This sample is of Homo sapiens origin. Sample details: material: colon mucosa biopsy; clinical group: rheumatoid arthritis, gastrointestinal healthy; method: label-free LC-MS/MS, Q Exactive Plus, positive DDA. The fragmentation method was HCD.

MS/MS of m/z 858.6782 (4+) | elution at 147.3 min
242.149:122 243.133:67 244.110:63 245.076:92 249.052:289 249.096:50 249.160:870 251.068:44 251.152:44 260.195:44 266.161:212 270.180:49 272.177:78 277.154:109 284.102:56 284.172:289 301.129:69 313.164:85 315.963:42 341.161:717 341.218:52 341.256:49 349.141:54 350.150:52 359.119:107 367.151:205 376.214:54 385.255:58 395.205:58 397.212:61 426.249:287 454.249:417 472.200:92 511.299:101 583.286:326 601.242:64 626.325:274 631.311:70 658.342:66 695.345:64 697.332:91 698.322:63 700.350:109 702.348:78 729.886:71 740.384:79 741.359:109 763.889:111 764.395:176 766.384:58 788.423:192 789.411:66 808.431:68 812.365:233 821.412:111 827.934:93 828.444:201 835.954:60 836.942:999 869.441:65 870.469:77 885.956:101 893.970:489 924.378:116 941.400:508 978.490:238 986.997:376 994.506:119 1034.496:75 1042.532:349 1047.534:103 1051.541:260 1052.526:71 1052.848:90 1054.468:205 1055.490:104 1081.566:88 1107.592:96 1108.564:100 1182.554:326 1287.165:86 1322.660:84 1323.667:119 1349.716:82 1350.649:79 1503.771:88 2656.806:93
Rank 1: YIPGWIENDEIQWNPPRPEINKDDVQHK isolated at M+1
How sure: 85%
Alternatives: something unlisted (prob. 15%)
Chemical formula: C155H228N42O47
Share of listed intensity explained: 49%
Protein's organism: Homo sapiens
Order taken from the database: Y1-I2, P3-E10, I11-Q12, P16-R17, P18-N21, V25-Q26, H27-K28
Ion assignments: y14(2+) = 836.942, a2 = 249.160, int. PGW = 341.161, y15(2+) = 893.970, y16(2+) = 986.997, y17-NH3(2+) = 1042.532, int. PGWIE = 583.286, y2 = 284.172, y5 = 626.325, y16-NH3(2+) = 978.490, y2-H2O = 266.161, y14-NH3(2+) = 828.444, y13(2+) = 788.423, y11 iso1 = 1323.667, y6 = 741.359, b2 = 277.154, int. END = 359.119, y4 = 511.299, y18(2+) = 1107.592, y14-H2O(2+) = 827.934, int. PGWIEN = 697.332, y11 = 1322.660, y16(3+) = 658.342, y7 = 869.441, y3-NH3 = 395.205